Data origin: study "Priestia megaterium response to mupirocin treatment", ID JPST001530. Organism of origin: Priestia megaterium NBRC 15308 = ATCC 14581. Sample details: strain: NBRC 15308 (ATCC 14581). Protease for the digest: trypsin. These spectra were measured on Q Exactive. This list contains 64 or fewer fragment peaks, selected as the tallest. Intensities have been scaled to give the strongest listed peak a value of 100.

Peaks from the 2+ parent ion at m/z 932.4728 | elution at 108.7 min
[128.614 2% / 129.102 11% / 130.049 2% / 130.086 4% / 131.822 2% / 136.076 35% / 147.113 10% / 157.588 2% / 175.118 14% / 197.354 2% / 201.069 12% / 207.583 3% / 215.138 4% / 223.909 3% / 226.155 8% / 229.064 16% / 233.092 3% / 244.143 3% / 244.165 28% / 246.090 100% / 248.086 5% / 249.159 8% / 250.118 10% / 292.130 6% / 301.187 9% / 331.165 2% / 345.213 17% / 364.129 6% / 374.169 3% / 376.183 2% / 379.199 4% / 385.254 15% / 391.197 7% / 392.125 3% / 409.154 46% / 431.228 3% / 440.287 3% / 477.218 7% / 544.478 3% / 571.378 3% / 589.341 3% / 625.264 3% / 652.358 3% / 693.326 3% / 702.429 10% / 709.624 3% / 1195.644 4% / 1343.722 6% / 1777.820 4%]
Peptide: MNYLFDFYQALLTPK 0.99
Formula: C90H130N18O23S; Calculated monoisotopic mass: 1862.9277 Da; Precursor mass error: +1.8 ppm; Cleavages seen: 7 of 14; Protein's organism: Priestia megaterium; Measured neutral mass: 1862.931 Da; Residues the ladder does not order: M1-N2, L4-F5, D6-A10
Ion assignments: 246.090 = b2, 409.154 = b3, 136.076 = Y immonium, 244.165 = y2, 345.213 = y3, 229.064 = b2-NH3, 129.102 = y1-H2O, 147.113 = y1, 226.155 = y2-H2O, 391.197 = int(NYL), 292.130 = int(YQ), 130.086 = y1-NH3, 215.138 = int(LT), 1195.644 = y10, 392.125 = b3-NH3, 571.378 = y5, 440.287 = y4-H2O, 376.183 = int(LFD)